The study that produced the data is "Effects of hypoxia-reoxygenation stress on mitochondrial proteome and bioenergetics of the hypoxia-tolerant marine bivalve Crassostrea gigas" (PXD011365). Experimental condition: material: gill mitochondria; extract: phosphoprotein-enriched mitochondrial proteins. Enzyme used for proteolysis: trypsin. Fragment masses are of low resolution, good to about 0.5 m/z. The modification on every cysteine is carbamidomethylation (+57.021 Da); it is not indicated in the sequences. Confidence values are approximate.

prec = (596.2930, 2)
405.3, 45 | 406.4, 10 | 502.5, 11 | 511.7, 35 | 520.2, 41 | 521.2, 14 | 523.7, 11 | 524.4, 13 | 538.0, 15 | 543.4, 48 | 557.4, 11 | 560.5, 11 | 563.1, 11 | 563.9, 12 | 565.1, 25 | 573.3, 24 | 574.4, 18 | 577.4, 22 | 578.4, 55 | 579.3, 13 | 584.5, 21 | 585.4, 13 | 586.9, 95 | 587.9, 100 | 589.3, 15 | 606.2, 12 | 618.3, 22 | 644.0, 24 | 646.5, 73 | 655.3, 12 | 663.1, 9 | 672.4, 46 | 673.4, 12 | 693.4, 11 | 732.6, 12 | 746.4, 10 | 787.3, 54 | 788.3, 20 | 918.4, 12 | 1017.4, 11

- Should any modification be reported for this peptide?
  Negative.

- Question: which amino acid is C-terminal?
  Arginine, written R.

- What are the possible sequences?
  RAEVTDDMVR 99%

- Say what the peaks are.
  y3 +MVR = 405.3; y4 +D = 520.2; b5 = 557.4; b6 +D = 672.4; b7 +D = 787.3; b8 +M = 918.4; b9 +V = 1017.4; y5-NH3 = 618.3; b6-NH3 = 655.3; prec-H2O 2+ = 586.9; y3 isotope = 406.4; y4 isotope = 521.2; b6 isotope = 673.4; b7 isotope = 788.3

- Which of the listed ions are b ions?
  b5, b6, b7, b8 and b9.

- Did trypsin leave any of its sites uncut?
  1; cleavage was missed after R1.

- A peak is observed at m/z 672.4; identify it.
  Peak m/z 672.4 -> b6: the first 6 residues (RAEVTD), charge 1+.

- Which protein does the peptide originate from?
  Tryptophan--tRNA ligase, cytoplasmic (A0A8W8L106), residues 389 to 398; number of other genes with the same peptide: 3.